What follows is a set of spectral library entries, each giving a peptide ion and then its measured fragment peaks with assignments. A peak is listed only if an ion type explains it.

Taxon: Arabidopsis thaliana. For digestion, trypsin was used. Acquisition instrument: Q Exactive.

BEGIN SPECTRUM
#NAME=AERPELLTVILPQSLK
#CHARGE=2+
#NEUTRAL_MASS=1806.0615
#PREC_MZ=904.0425
#mz	Abund (%)	Ion
129.103	28	y1-H2O
130.087	15	y1-NH3
147.114	23	y1
260.198	12	y2
295.142	12	PQS-H2O internal
311.174	18	QSL-H2O internal
313.153	24	PQS internal
329.184	22	QSL internal
347.231	21	y3
357.188	16	b3
426.238	8	LPQS internal
496.286	12	b9-H2O++
505.281	4	b9++
554.333	4	y5-H2O
561.832	4	b10++
572.343	89	y5
685.428	19	y6
798.519	4	y7
895.031	8	p-H2O++
895.530	11	p-NH3++
910.501	7	b8
1009.573	26	b9
1094.679	13	y10-NH3
1122.660	43	b10
1207.757	28	y11-NH3
1235.743	100	b11
1432.865	4	y13-H2O
1450.890	8	y13
1460.848	9	b13
END SPECTRUM
Est. probability: 99%

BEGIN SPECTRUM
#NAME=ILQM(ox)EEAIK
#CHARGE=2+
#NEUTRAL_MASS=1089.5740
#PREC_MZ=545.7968
#mz	Abund (%)	Ion
129.103	34	y1-H2O
130.087	34	y1-NH3
147.113	50	y1
199.181	100	a2
227.176	31	b2
260.196	9	y2
331.235	8	y3
423.708	10	y7-H2O++
460.273	9	y4
477.166	7	M(ox)EEA internal
589.322	19	y5
672.357	23	y6-CH4SO
736.360	42	y6
800.419	39	y7-CH4SO
847.390	29	y7-NH3
864.411	39	y7
913.495	24	y8-CH4SO
977.500	22	y8
END SPECTRUM
Est. probability: 99%

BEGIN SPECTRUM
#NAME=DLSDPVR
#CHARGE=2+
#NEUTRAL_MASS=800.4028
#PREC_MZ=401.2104
#mz	Abund (%)	Ion
157.109	1	y1-H2O
158.093	3	y1-NH3
169.134	4	PV-CO internal
175.120	33	y1
197.129	4	PV internal
201.124	100	a2
211.109	1	b2-H2O
229.119	9	b2
257.163	1	y2-NH3
274.188	2	y2
353.230	4	y3-H2O
354.215	8	y3-NH3
371.242	98	y3
469.243	1	y4-NH3
486.269	6	y4
573.301	42	y5
END SPECTRUM
Est. probability: 95%

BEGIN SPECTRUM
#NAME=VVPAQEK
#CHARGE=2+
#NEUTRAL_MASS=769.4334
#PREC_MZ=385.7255
#mz	Abund (%)	Ion
129.103	74	y1-H2O
130.087	4	y1-NH3
147.114	6	y1
171.150	97	a2
199.145	19	b2
258.146	6	y2-H2O
276.157	13	y2
286.657	64	y5++
404.214	13	y3
475.255	31	y4
572.307	100	y5
END SPECTRUM
Est. probability: 99%

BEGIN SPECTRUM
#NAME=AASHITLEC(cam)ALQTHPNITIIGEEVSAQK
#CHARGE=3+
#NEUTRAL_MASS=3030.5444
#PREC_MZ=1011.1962
#mz	Abund (%)	Ion
129.103	27	y1-H2O
130.087	7	y1-NH3
147.113	15	y1
159.078	4	AS internal
187.072	4	GE internal
212.105	11	b3-H2O
215.140	4	IT internal
223.156	12	HI-CO internal
225.100	21	SH internal
235.119	6	HP internal
251.152	14	HI internal
257.162	14	y2-H2O
258.146	21	y2-NH3
275.173	17	y2
296.134	4	ASH internal
325.189	5	PNI internal
338.182	5	SHI internal
339.178	34	a4
346.210	15	y3
349.164	26	b4-H2O
367.174	100	b4
409.222	4	ASHI internal
433.242	31	y4
452.264	39	a5
480.260	72	b5
532.313	17	y5
563.295	17	b6-H2O
581.307	27	b6
661.351	7	y6
676.375	15	b7-H2O
689.848	5	b13-H2O++
694.390	17	b7
758.369	5	b14-H2O++
767.378	7	b14++
823.429	17	b8
847.421	34	y8
929.474	13	b17++
960.501	23	y9
971.484	6	b18-NH3++
979.991	6	b18++
980.492	12	b18++ iso1
1005.195	12	p-H2O+++
1025.042	7	y19++
1027.517	7	b19-H2O++
1028.025	12	b19-NH3++
1036.521	21	b19++
1054.514	31	b10
1073.574	5	y10
1105.072	17	y20++
1121.571	5	b21++
1167.580	20	b11
1169.606	22	y21++
1174.635	24	y11
1226.126	17	y22++
1250.619	6	b23++
1251.131	11	b23++ iso1
1267.651	6	y23-H2O++
1276.662	74	y23++
1295.640	11	b12
1333.197	20	y24++
1378.660	18	b13-H2O
1396.687	13	b13
1401.745	5	y13
1498.816	81	y14
1635.859	6	y15
END SPECTRUM
Est. probability: 99%